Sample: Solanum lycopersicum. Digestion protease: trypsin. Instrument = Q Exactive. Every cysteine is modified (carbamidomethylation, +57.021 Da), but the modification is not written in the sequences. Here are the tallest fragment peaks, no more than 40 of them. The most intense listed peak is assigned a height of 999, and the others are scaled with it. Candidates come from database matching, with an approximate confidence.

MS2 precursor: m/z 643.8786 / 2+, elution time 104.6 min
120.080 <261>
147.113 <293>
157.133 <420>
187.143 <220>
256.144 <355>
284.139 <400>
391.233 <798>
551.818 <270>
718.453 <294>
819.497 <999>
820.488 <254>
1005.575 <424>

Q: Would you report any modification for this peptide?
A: None to report.

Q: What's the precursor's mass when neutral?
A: Result 1285.743 Da; calc: (m/z − 1.00728) × 2.

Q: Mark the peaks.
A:
  147.113 y1
  391.233 y3
  718.453 y6
  819.497 y7
  1005.575 y8
  551.818 y9^2+
  157.133 a2
  256.144 int. PW-CO
  284.139 int. PW
  120.080 imm. F

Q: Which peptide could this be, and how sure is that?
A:
#1 AIPWTLLTPFK (99%)

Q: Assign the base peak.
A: m/z: 819.497 | Ion: y7 | Description: the last 7 residues (TLLTPFK), charge 1+

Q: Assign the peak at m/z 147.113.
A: The peak at m/z 147.113 belongs to y1, i.e. the last residue (K), charge 1+.